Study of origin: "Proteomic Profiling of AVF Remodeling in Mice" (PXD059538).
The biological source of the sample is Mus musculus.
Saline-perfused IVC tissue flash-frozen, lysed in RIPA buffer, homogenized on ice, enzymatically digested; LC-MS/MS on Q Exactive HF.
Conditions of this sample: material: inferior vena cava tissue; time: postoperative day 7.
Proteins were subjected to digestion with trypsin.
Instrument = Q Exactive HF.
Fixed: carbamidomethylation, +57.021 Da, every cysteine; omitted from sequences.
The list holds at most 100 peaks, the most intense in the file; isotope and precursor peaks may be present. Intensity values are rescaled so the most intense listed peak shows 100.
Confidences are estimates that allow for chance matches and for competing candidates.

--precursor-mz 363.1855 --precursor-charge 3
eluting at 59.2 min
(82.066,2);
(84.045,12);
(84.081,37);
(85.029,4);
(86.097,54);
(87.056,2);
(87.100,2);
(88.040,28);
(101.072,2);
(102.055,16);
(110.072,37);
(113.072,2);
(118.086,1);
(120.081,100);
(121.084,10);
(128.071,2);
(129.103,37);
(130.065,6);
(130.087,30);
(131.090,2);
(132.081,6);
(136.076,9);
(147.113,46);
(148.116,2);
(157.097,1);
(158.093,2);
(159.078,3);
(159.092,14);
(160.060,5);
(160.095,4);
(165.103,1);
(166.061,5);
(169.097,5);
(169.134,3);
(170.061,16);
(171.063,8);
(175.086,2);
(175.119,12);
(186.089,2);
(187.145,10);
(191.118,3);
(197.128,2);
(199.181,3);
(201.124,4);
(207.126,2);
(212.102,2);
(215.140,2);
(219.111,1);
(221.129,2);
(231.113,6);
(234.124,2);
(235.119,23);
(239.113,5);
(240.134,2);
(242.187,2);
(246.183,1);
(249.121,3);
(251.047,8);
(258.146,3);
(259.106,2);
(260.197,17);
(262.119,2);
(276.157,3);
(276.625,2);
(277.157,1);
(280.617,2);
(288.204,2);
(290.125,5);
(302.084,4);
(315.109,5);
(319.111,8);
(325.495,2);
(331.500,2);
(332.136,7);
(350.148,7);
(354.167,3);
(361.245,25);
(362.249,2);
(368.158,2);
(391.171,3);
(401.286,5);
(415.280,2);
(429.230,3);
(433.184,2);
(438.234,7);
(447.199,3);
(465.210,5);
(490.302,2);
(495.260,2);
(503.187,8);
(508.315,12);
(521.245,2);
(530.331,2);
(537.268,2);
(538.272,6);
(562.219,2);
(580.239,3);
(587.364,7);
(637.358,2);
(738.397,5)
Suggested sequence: DPHTEFTLK
Conf.: confident, 99%
Mods: none
Calculated monoisotopic mass: 1086.5346 Da
Share of listed intensity explained: 70%
Backbone bonds with an ion: 7 of 8
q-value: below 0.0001
From protein: Collagen alpha-1(XII) chain (Col12a1, Q60847)
Position in protein: 487-495
Protein's organism: Mus musculus
Measured neutral mass: 1086.535 Da
Fragment matches:
120.081,immonium F
86.097,immonium L/I
147.113,y1
84.081,immonium K-NH3
129.103,y1-H2O
110.072,immonium H
130.087,y1-NH3
88.040,a1
361.245,y3
235.119,internal PH
260.197,y2
102.055,immonium E
508.315,y4
84.045,immonium E-H2O
187.145,internal TL-CO
121.084,immonium F+i
350.148,b3
332.136,b3-H2O
438.234,y7^2
465.210,internal PHTE
738.397,y6
239.113,internal HT
580.239,b5
429.230,y7-H2O^2
433.184,b4-H2O
242.187,y2-H2O
215.140,internal TL
207.126,internal PH-CO
490.302,y4-H2O
562.219,b5-H2O
131.090,y1-NH3+i
148.116,y1+i
197.128,internal TL-H2O
637.358,y5
87.100,immonium L/I+i
368.158,internal HTE
362.249,y3+i